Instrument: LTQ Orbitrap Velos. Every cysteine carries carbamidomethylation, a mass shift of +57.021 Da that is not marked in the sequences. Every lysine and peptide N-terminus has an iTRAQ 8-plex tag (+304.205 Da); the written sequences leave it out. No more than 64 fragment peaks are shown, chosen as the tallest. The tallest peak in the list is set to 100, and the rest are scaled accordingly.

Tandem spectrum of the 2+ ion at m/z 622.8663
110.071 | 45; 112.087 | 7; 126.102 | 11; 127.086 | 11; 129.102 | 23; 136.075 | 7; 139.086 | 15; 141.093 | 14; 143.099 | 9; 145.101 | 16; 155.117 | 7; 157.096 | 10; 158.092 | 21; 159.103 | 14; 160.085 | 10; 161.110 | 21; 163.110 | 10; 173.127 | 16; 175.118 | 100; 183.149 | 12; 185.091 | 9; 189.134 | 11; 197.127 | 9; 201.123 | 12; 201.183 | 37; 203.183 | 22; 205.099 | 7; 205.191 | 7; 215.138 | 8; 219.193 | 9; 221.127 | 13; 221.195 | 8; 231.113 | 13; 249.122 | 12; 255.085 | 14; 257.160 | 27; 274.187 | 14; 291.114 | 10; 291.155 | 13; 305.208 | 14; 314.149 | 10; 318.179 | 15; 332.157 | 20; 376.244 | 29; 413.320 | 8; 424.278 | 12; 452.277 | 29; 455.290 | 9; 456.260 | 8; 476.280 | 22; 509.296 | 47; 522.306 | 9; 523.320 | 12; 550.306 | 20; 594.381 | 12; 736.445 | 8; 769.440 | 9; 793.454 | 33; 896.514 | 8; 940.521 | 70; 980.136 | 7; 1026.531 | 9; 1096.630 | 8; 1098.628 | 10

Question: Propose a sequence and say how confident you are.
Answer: FGIFTTVR (near certain)

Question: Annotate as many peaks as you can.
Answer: 175.118 = y1 +R, 274.187 = y2 +V, 476.280 = y4 +TT, 736.445 = y6 +IF, 793.454 = y7 +G, 452.277 = b1 +F, 509.296 = b2 +G, 769.440 = b4 +IF, 158.092 = y1-NH3, 257.160 = y2-NH3, 424.278 = a1, 594.381 = a3, 318.179 = int GIF, 112.087 = imm R-NH3, 305.208 = whole tag